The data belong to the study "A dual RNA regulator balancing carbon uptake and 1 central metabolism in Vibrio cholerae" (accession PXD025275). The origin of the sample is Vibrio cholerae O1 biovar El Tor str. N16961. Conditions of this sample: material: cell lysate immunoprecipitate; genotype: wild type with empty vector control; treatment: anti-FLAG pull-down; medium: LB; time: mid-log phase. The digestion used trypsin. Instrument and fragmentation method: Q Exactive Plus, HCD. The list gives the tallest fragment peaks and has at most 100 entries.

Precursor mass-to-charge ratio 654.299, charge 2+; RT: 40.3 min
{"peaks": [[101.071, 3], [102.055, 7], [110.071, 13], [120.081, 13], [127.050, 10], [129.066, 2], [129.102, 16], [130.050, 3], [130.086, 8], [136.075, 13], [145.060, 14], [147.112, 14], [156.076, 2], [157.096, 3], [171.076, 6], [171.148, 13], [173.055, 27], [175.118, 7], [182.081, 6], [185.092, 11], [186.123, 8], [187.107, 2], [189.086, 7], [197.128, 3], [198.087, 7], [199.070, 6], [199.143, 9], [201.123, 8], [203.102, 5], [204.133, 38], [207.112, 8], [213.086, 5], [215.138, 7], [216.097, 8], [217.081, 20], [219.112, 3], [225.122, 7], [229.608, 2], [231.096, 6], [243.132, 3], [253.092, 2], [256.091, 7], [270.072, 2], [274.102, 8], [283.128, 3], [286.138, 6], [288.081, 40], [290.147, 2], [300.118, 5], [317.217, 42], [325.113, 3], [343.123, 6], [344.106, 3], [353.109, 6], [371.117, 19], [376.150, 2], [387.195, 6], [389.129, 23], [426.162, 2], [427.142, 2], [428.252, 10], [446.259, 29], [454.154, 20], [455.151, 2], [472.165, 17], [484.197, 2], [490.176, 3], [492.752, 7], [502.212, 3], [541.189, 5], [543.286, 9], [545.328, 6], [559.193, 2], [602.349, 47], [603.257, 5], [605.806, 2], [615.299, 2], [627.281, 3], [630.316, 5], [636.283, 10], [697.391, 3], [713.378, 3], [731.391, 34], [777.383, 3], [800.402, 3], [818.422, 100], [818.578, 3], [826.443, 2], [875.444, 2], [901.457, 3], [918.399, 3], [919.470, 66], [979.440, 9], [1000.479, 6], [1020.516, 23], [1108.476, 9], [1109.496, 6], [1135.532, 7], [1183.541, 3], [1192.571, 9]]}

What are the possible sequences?
#1 N(+0.98)GDTTSEGVELGK (confident, 99%)

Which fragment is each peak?
102.055 -> immonium E, 129.102 -> y1-H2O, 130.086 -> y1-NH3, 145.060 -> a2, 147.112 -> y1, 157.096 -> internal GV, 171.076 -> internal TS-H2O, 173.055 -> b2, 185.092 -> internal TT-H2O, 186.123 -> y2-H2O, 187.107 -> y2-NH3, 189.086 -> internal TS, 199.070 -> internal DT-H2O, 203.102 -> internal TT, 204.133 -> y2, 215.138 -> internal EL-CO, 217.081 -> internal DT, 225.122 -> internal EL-H2O, 243.132 -> internal EL, 256.091 -> internal GDT-H2O, 270.072 -> b3-H2O, 274.102 -> internal GDT, 286.138 -> internal EGV, 288.081 -> b3, 317.217 -> y3, 371.117 -> b4-H2O, 389.129 -> b4, 428.252 -> y4-H2O, 446.259 -> y4, 472.165 -> b5-H2O, 490.176 -> b5, 545.328 -> y5, 559.193 -> b6-H2O, 602.349 -> y6, 713.378 -> y7-H2O, 731.391 -> y7, 818.422 -> y8, 901.457 -> y9-H2O, 919.470 -> y9, 1020.516 -> y10, 1192.571 -> y12

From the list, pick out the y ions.
y1, y2, y3, y4, y5, y6, y7, y8, y9, y10 and y12.

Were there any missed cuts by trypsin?
Count: 0.